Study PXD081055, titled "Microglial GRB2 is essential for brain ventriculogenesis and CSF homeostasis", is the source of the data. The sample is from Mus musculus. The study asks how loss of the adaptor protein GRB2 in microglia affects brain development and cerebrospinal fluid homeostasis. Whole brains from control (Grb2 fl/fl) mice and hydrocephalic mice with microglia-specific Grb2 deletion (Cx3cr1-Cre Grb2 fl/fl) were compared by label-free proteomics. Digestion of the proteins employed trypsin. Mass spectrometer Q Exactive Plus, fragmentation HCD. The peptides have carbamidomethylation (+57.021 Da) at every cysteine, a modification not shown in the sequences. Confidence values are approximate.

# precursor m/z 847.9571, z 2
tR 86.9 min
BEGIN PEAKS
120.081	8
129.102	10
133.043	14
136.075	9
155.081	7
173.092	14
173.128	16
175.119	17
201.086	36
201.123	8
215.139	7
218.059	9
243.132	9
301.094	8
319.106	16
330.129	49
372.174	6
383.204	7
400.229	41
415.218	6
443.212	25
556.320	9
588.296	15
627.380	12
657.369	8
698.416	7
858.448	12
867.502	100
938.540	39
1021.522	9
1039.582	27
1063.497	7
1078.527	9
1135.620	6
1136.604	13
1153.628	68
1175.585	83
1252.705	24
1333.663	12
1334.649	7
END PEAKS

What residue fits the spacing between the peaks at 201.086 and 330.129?
gap=129.043; residue=glutamate (E); residue mass=129.043

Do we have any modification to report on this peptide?
No modification to report.

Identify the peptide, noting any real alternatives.
AEELVNTAPLTGVPQR - almost certain

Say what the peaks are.
173.092 is a2+; 175.119 is y1+; 201.086 is b2+; 215.139 is int. LT; 243.132 is int. EL; 330.129 is b3+; 372.174 is int. EEL; 383.204 is y3-NH3+; 400.229 is y3+; 415.218 is a4+; 443.212 is b4+; 556.320 is y5+; 657.369 is y6+; 867.502 is y8+; 938.540 is y9+; 1021.522 is b10-NH3+; 1039.582 is y10+; 1135.620 is y11-H2O+; 1136.604 is y11-NH3+; 1153.628 is y11+; 1252.705 is y12+
Further peaks fit a co-eluting peptide: TVCGTPGYCAPEILR [z=2] - 201.123 is b2+; 627.380 is y5+; 698.416 is y6+; 858.448 is y7+; 1078.527 is y9+; 1175.585 is y10+